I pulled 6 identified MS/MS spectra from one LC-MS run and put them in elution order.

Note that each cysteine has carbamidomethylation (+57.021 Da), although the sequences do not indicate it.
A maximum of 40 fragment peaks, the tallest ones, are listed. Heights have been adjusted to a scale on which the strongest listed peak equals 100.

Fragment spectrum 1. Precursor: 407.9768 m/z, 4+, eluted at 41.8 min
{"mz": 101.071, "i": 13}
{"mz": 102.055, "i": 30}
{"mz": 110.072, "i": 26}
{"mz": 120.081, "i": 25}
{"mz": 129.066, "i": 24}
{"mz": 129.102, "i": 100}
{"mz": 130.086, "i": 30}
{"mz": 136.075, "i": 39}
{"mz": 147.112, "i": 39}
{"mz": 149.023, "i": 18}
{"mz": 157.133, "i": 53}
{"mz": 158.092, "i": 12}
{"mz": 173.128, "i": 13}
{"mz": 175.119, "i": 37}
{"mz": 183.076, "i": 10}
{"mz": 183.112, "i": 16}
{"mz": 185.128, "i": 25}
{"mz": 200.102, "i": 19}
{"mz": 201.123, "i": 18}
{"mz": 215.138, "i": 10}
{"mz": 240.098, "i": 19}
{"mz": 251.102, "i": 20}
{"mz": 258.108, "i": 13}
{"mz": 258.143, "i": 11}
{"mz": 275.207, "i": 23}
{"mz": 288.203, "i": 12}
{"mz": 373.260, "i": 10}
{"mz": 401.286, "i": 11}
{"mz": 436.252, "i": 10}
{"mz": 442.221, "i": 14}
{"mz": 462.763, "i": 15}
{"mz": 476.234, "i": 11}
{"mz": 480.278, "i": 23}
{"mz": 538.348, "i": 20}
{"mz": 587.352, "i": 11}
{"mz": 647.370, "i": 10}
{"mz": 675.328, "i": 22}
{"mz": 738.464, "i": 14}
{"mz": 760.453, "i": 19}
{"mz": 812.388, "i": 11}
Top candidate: ALEQEVAQLEKDKK (prob. 0.90)
Calculated mass: 1627.8781 Da
Measured neutral mass: 1627.878 Da
Fragment ions:
{"mz": 101.071, "i": 13} "imm Q"
{"mz": 102.055, "i": 30} "imm E"
{"mz": 110.072, "i": 26} "?"
{"mz": 120.081, "i": 25} "?"
{"mz": 129.066, "i": 24} "?"
{"mz": 129.102, "i": 100} "y(1)-H2O"
{"mz": 130.086, "i": 30} "y(1)-NH3"
{"mz": 136.075, "i": 39} "?"
{"mz": 147.112, "i": 39} "y(1)"
{"mz": 149.023, "i": 18} "?"
{"mz": 157.133, "i": 53} "a(2)"
{"mz": 158.092, "i": 12} "?"
{"mz": 173.128, "i": 13} "?"
{"mz": 175.119, "i": 37} "?"
{"mz": 183.076, "i": 10} "?"
{"mz": 183.112, "i": 16} "?"
{"mz": 185.128, "i": 25} "b(2)"
{"mz": 200.102, "i": 19} "?"
{"mz": 201.123, "i": 18} "?"
{"mz": 215.138, "i": 10} "?"
{"mz": 240.098, "i": 19} "?"
{"mz": 251.102, "i": 20} "?"
{"mz": 258.108, "i": 13} "?"
{"mz": 258.143, "i": 11} "?"
{"mz": 275.207, "i": 23} "y(2)"
{"mz": 288.203, "i": 12} "?"
{"mz": 373.260, "i": 10} "?"
{"mz": 401.286, "i": 11} "?"
{"mz": 436.252, "i": 10} "?"
{"mz": 442.221, "i": 14} "?"
{"mz": 462.763, "i": 15} "?"
{"mz": 476.234, "i": 11} "?"
{"mz": 480.278, "i": 23} "y(8)(2+)"
{"mz": 538.348, "i": 20} "?"
{"mz": 587.352, "i": 11} "?"
{"mz": 647.370, "i": 10} "y(5)"
{"mz": 675.328, "i": 22} "?"
{"mz": 738.464, "i": 14} "?"
{"mz": 760.453, "i": 19} "y(6)"
{"mz": 812.388, "i": 11} "?"

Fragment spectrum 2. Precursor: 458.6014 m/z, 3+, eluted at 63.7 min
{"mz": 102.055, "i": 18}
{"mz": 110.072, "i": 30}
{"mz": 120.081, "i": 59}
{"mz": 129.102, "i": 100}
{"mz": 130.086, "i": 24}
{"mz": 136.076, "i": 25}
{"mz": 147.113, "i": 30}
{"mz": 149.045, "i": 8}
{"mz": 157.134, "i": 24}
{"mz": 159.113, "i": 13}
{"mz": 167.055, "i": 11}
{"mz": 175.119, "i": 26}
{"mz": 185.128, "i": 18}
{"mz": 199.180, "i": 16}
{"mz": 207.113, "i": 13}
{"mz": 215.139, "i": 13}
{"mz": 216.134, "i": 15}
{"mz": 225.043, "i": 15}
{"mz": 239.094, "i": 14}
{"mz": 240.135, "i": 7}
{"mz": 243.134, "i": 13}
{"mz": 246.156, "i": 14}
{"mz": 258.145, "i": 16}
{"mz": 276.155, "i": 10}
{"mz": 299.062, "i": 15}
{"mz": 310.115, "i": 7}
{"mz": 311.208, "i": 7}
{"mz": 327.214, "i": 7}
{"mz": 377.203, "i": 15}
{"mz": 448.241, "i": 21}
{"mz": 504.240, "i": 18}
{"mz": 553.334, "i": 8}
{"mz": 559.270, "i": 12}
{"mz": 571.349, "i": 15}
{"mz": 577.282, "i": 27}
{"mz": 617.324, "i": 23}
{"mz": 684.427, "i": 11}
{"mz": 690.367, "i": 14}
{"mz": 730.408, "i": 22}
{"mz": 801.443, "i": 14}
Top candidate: LSKIELLEATEK (prob. 0.99)
Calculated mass: 1372.7813 Da
Measured neutral mass: 1372.782 Da
Fragment ions:
{"mz": 102.055, "i": 18} "imm E"
{"mz": 110.072, "i": 30} "?"
{"mz": 120.081, "i": 59} "?"
{"mz": 129.102, "i": 100} "y(1)-H2O"
{"mz": 130.086, "i": 24} "y(1)-NH3"
{"mz": 136.076, "i": 25} "?"
{"mz": 147.113, "i": 30} "y(1)"
{"mz": 149.045, "i": 8} "?"
{"mz": 157.134, "i": 24} "?"
{"mz": 159.113, "i": 13} "?"
{"mz": 167.055, "i": 11} "?"
{"mz": 175.119, "i": 26} "?"
{"mz": 185.128, "i": 18} "?"
{"mz": 199.180, "i": 16} "?"
{"mz": 207.113, "i": 13} "?"
{"mz": 215.139, "i": 13} "?"
{"mz": 216.134, "i": 15} "?"
{"mz": 225.043, "i": 15} "?"
{"mz": 239.094, "i": 14} "?"
{"mz": 240.135, "i": 7} "?"
{"mz": 243.134, "i": 13} "?"
{"mz": 246.156, "i": 14} "?"
{"mz": 258.145, "i": 16} "y(2)-H2O"
{"mz": 276.155, "i": 10} "y(2)"
{"mz": 299.062, "i": 15} "?"
{"mz": 310.115, "i": 7} "?"
{"mz": 311.208, "i": 7} "b(3)-H2O"
{"mz": 327.214, "i": 7} "?"
{"mz": 377.203, "i": 15} "y(3)"
{"mz": 448.241, "i": 21} "y(4)"
{"mz": 504.240, "i": 18} "?"
{"mz": 553.334, "i": 8} "b(5)-H2O"
{"mz": 559.270, "i": 12} "y(5)-H2O"
{"mz": 571.349, "i": 15} "b(5)"
{"mz": 577.282, "i": 27} "y(5)"
{"mz": 617.324, "i": 23} "?"
{"mz": 684.427, "i": 11} "b(6)"
{"mz": 690.367, "i": 14} "y(6)"
{"mz": 730.408, "i": 22} "?"
{"mz": 801.443, "i": 14} "?"

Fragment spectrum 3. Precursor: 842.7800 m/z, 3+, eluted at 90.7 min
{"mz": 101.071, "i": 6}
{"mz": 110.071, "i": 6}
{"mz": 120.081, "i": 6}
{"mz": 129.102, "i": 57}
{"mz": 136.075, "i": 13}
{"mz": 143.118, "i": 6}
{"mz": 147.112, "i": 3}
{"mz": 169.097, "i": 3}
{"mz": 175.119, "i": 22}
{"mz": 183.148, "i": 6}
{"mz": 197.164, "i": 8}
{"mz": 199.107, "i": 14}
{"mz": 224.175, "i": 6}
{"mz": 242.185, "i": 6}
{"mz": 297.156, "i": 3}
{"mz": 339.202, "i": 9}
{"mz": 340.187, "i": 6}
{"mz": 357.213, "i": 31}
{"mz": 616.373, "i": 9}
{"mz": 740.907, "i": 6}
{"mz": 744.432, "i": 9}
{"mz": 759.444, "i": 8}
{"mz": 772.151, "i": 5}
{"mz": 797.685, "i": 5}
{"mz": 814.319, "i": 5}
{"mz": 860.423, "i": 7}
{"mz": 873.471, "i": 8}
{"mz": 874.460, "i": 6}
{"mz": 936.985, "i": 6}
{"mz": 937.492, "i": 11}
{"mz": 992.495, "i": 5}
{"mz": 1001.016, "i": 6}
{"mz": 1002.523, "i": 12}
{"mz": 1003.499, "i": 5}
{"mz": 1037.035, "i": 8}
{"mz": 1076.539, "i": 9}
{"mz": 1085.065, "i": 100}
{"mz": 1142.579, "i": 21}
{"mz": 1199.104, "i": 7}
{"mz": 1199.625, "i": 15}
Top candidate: KLDPAQSASRENLLEEQGSIALR via the M+1 peak (prob. 0.90)
Calculated mass: 2524.3245 Da
Measured neutral mass: 2525.318 Da (M+1 peak)
Fragment ions:
{"mz": 101.071, "i": 6} "imm Q"
{"mz": 110.071, "i": 6} "?"
{"mz": 120.081, "i": 6} "?"
{"mz": 129.102, "i": 57} "?"
{"mz": 136.075, "i": 13} "?"
{"mz": 143.118, "i": 6} "?"
{"mz": 147.112, "i": 3} "?"
{"mz": 169.097, "i": 3} "int(PA)"
{"mz": 175.119, "i": 22} "y(1)"
{"mz": 183.148, "i": 6} "?"
{"mz": 197.164, "i": 8} "?"
{"mz": 199.107, "i": 14} "?"
{"mz": 224.175, "i": 6} "b(2)-H2O"
{"mz": 242.185, "i": 6} "b(2)"
{"mz": 297.156, "i": 3} "int(PAQ)"
{"mz": 339.202, "i": 9} "b(3)-H2O"
{"mz": 340.187, "i": 6} "b(3)-NH3"
{"mz": 357.213, "i": 31} "b(3)"
{"mz": 616.373, "i": 9} "y(6)"
{"mz": 740.907, "i": 6} "?"
{"mz": 744.432, "i": 9} "y(7)"
{"mz": 759.444, "i": 8} "?"
{"mz": 772.151, "i": 5} "?"
{"mz": 797.685, "i": 5} "?"
{"mz": 814.319, "i": 5} "?"
{"mz": 860.423, "i": 7} "?"
{"mz": 873.471, "i": 8} "y(8)"
{"mz": 874.460, "i": 6} "?"
{"mz": 936.985, "i": 6} "y(17)(2+)"
{"mz": 937.492, "i": 11} "y(17)(2+) iso1"
{"mz": 992.495, "i": 5} "y(18)-NH3(2+)"
{"mz": 1001.016, "i": 6} "y(18)(2+)"
{"mz": 1002.523, "i": 12} "y(9)"
{"mz": 1003.499, "i": 5} "?"
{"mz": 1037.035, "i": 8} "?"
{"mz": 1076.539, "i": 9} "y(20)-NH3(2+)"
{"mz": 1085.065, "i": 100} "y(20)(2+)"
{"mz": 1142.579, "i": 21} "y(21)(2+)"
{"mz": 1199.104, "i": 7} "y(22)(2+)"
{"mz": 1199.625, "i": 15} "?"

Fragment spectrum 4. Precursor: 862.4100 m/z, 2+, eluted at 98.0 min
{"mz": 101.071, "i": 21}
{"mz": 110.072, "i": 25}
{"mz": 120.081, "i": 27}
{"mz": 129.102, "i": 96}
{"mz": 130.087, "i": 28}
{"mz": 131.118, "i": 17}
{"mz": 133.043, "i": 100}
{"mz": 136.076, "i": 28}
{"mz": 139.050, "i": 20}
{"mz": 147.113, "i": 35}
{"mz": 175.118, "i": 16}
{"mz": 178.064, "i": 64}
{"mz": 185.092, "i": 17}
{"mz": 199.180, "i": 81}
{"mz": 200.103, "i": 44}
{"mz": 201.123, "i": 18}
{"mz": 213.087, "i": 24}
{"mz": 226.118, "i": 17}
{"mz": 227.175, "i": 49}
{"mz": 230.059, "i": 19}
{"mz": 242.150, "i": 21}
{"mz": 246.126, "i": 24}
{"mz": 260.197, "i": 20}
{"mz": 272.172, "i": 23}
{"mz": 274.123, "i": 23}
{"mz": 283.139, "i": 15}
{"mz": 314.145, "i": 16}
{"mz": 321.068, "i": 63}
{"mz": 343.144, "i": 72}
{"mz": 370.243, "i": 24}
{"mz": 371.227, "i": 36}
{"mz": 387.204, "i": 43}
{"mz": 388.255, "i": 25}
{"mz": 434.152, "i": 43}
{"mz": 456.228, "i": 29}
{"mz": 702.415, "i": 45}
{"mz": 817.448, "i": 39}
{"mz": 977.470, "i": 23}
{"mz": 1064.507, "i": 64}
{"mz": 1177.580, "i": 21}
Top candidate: ILCCISCN[+0.9840]SNIQIK (prob. 0.98)
Calculated mass: 1722.8103 Da
Measured neutral mass: 1722.805 Da
Fragment ions:
{"mz": 101.071, "i": 21} "imm Q"
{"mz": 110.072, "i": 25} "?"
{"mz": 120.081, "i": 27} "?"
{"mz": 129.102, "i": 96} "y(1)-H2O"
{"mz": 130.087, "i": 28} "y(1)-NH3"
{"mz": 131.118, "i": 17} "?"
{"mz": 133.043, "i": 100} "imm C(cam)"
{"mz": 136.076, "i": 28} "?"
{"mz": 139.050, "i": 20} "?"
{"mz": 147.113, "i": 35} "y(1)"
{"mz": 175.118, "i": 16} "?"
{"mz": 178.064, "i": 64} "?"
{"mz": 185.092, "i": 17} "?"
{"mz": 199.180, "i": 81} "a(2)"
{"mz": 200.103, "i": 44} "?"
{"mz": 201.123, "i": 18} "?"
{"mz": 213.087, "i": 24} "?"
{"mz": 226.118, "i": 17} "?"
{"mz": 227.175, "i": 49} "b(2)"
{"mz": 230.059, "i": 19} "?"
{"mz": 242.150, "i": 21} "?"
{"mz": 246.126, "i": 24} "?"
{"mz": 260.197, "i": 20} "y(2)"
{"mz": 272.172, "i": 23} "?"
{"mz": 274.123, "i": 23} "?"
{"mz": 283.139, "i": 15} "?"
{"mz": 314.145, "i": 16} "?"
{"mz": 321.068, "i": 63} "?"
{"mz": 343.144, "i": 72} "?"
{"mz": 370.243, "i": 24} "y(3)-H2O"
{"mz": 371.227, "i": 36} "y(3)-NH3"
{"mz": 387.204, "i": 43} "b(3)"
{"mz": 388.255, "i": 25} "y(3)"
{"mz": 434.152, "i": 43} "int(LCC)"
{"mz": 456.228, "i": 29} "?"
{"mz": 702.415, "i": 45} "y(6)"
{"mz": 817.448, "i": 39} "y(7)"
{"mz": 977.470, "i": 23} "y(8)"
{"mz": 1064.507, "i": 64} "y(9)"
{"mz": 1177.580, "i": 21} "y(10)"

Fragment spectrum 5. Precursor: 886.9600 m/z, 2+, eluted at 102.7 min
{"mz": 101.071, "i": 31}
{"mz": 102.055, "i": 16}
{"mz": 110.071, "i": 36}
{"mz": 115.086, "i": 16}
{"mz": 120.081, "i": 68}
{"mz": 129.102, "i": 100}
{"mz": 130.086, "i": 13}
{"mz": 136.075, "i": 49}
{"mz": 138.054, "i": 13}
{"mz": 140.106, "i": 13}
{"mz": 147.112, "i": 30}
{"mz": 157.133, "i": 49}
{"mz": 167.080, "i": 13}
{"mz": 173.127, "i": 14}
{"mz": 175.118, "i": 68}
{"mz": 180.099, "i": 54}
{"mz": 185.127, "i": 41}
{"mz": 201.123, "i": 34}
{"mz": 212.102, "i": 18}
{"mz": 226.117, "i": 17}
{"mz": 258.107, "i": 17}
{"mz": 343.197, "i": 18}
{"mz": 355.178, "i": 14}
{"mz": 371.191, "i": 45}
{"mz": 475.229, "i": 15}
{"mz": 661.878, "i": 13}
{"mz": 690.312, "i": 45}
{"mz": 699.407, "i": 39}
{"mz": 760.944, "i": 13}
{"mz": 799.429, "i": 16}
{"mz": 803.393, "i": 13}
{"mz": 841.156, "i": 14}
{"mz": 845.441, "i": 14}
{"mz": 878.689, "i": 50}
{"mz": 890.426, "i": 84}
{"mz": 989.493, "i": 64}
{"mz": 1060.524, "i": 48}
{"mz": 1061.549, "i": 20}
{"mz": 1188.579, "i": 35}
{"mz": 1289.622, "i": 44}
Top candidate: IAADITQAVSLSQGNER (prob. 0.99)
Calculated mass: 1771.9064 Da
Measured neutral mass: 1771.905 Da
Fragment ions:
{"mz": 101.071, "i": 31} "imm Q"
{"mz": 102.055, "i": 16} "imm E"
{"mz": 110.071, "i": 36} "?"
{"mz": 115.086, "i": 16} "?"
{"mz": 120.081, "i": 68} "?"
{"mz": 129.102, "i": 100} "?"
{"mz": 130.086, "i": 13} "?"
{"mz": 136.075, "i": 49} "?"
{"mz": 138.054, "i": 13} "?"
{"mz": 140.106, "i": 13} "?"
{"mz": 147.112, "i": 30} "?"
{"mz": 157.133, "i": 49} "a(2)"
{"mz": 167.080, "i": 13} "?"
{"mz": 173.127, "i": 14} "int(SL-CO)"
{"mz": 175.118, "i": 68} "y(1)"
{"mz": 180.099, "i": 54} "?"
{"mz": 185.127, "i": 41} "b(2)"
{"mz": 201.123, "i": 34} "int(SL)"
{"mz": 212.102, "i": 18} "?"
{"mz": 226.117, "i": 17} "?"
{"mz": 258.107, "i": 17} "int(AAD)"
{"mz": 343.197, "i": 18} "a(4)"
{"mz": 355.178, "i": 14} "?"
{"mz": 371.191, "i": 45} "b(4)"
{"mz": 475.229, "i": 15} "y(4)"
{"mz": 661.878, "i": 13} "?"
{"mz": 690.312, "i": 45} "y(6)"
{"mz": 699.407, "i": 39} "?"
{"mz": 760.944, "i": 13} "?"
{"mz": 799.429, "i": 16} "?"
{"mz": 803.393, "i": 13} "y(7)"
{"mz": 841.156, "i": 14} "?"
{"mz": 845.441, "i": 14} "?"
{"mz": 878.689, "i": 50} "?"
{"mz": 890.426, "i": 84} "y(8)"
{"mz": 989.493, "i": 64} "y(9)"
{"mz": 1060.524, "i": 48} "y(10)"
{"mz": 1061.549, "i": 20} "?"
{"mz": 1188.579, "i": 35} "y(11)"
{"mz": 1289.622, "i": 44} "y(12)"

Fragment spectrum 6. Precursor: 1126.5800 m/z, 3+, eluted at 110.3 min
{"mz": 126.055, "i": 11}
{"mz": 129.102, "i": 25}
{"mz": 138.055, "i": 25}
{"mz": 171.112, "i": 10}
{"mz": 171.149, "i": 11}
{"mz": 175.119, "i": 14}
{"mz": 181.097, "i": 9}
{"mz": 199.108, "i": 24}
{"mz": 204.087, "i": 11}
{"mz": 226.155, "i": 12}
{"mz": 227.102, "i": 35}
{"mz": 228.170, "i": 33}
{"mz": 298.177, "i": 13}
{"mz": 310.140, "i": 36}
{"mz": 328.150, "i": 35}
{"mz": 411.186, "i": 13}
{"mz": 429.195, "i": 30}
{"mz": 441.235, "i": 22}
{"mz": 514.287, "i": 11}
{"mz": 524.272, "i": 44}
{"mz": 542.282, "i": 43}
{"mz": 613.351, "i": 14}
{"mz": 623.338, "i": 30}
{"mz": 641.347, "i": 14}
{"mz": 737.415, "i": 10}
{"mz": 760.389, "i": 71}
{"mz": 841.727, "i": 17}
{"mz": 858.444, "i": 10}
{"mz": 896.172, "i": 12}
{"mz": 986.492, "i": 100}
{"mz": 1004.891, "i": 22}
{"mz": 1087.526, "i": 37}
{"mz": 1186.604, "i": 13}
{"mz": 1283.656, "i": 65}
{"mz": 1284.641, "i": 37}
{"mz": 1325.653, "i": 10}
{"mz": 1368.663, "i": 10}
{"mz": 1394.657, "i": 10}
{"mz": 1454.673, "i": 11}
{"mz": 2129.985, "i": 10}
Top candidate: TPETLVPTAPKLEPSTSTDQPVTPEPTSQATR via the M+1 peak (prob. 0.90)
Calculated mass: 3375.7046 Da
Measured neutral mass: 3376.718 Da (M+1 peak)
Fragment ions:
{"mz": 126.055, "i": 11} "?"
{"mz": 129.102, "i": 25} "?"
{"mz": 138.055, "i": 25} "?"
{"mz": 171.112, "i": 10} "a(2)"
{"mz": 171.149, "i": 11} "?"
{"mz": 175.119, "i": 14} "y(1)"
{"mz": 181.097, "i": 9} "b(2)-H2O"
{"mz": 199.108, "i": 24} "b(2)"
{"mz": 204.087, "i": 11} "?"
{"mz": 226.155, "i": 12} "int(PK)"
{"mz": 227.102, "i": 35} "int(PE)"
{"mz": 228.170, "i": 33} "?"
{"mz": 298.177, "i": 13} "int(VPT)"
{"mz": 310.140, "i": 36} "b(3)-H2O"
{"mz": 328.150, "i": 35} "b(3)"
{"mz": 411.186, "i": 13} "b(4)-H2O"
{"mz": 429.195, "i": 30} "b(4)"
{"mz": 441.235, "i": 22} "int(PETL)"
{"mz": 514.287, "i": 11} "a(5)"
{"mz": 524.272, "i": 44} "b(5)-H2O"
{"mz": 542.282, "i": 43} "b(5)"
{"mz": 613.351, "i": 14} "a(6)"
{"mz": 623.338, "i": 30} "b(6)-H2O"
{"mz": 641.347, "i": 14} "b(6)"
{"mz": 737.415, "i": 10} "?"
{"mz": 760.389, "i": 71} "y(7)"
{"mz": 841.727, "i": 17} "?"
{"mz": 858.444, "i": 10} "?"
{"mz": 896.172, "i": 12} "?"
{"mz": 986.492, "i": 100} "y(9)"
{"mz": 1004.891, "i": 22} "?"
{"mz": 1087.526, "i": 37} "y(10)"
{"mz": 1186.604, "i": 13} "y(11)"
{"mz": 1283.656, "i": 65} "y(12)"
{"mz": 1284.641, "i": 37} "?"
{"mz": 1325.653, "i": 10} "?"
{"mz": 1368.663, "i": 10} "y(26)(2+)"
{"mz": 1394.657, "i": 10} "?"
{"mz": 1454.673, "i": 11} "?"
{"mz": 2129.985, "i": 10} "?"

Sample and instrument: The sample was sourced from Homo sapiens. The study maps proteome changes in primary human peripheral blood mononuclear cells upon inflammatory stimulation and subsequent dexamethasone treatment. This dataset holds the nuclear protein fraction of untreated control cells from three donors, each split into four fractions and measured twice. Sample conditions: material: peripheral blood mononuclear cells; treatment: untreated control; extract: nuclear proteins; method: Q Exactive LC-MS/MS. The peptides result from digestion with trypsin. Fragmentation by HCD.